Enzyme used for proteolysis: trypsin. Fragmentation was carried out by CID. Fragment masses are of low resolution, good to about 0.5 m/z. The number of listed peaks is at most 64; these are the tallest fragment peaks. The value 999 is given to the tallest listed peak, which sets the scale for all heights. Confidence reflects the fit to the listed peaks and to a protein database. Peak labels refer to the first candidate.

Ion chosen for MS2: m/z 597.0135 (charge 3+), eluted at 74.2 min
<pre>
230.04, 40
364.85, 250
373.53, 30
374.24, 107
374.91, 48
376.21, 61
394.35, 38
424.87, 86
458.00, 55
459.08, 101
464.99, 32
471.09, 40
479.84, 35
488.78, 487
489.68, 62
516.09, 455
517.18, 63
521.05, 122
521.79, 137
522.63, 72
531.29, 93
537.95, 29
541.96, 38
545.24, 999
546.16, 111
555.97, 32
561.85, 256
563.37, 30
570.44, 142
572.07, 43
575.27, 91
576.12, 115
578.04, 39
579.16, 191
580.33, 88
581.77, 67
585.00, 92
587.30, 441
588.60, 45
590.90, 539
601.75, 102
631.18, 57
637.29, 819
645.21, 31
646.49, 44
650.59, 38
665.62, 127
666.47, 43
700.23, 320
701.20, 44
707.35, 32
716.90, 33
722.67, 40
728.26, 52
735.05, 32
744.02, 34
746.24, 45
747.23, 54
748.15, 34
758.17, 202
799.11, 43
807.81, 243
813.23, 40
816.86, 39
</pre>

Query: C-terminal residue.
The residue is arginine (R).

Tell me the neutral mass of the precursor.
1788.019 Da, obtained as 3 × (m/z − 1.00728).

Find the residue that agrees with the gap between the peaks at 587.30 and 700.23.
The step is 112.93; leucine or isoleucine (L/I) has residue mass 113.08 and matches it.

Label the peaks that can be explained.
- y4, 459.08
- y5, 516.09
- y6, 587.30
- y7, 700.23
- y8, 813.23
- y9++, 471.09
- b6++, 424.87
- b7++, 488.78
- b8++, 545.24
- b9++, 601.75
- b10++, 637.29
- b11++, 665.62
- b13++, 758.17
- b14++, 807.81
- parent-H2O+++, 590.90

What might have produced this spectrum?
- (tmt)-HAPLAEQILAGNAVR (confidence 99%)

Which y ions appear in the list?
y4, y5, y6, y7, y8 and y9.

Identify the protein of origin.
Bystin (Bysl, O54825), residues 16 to 30.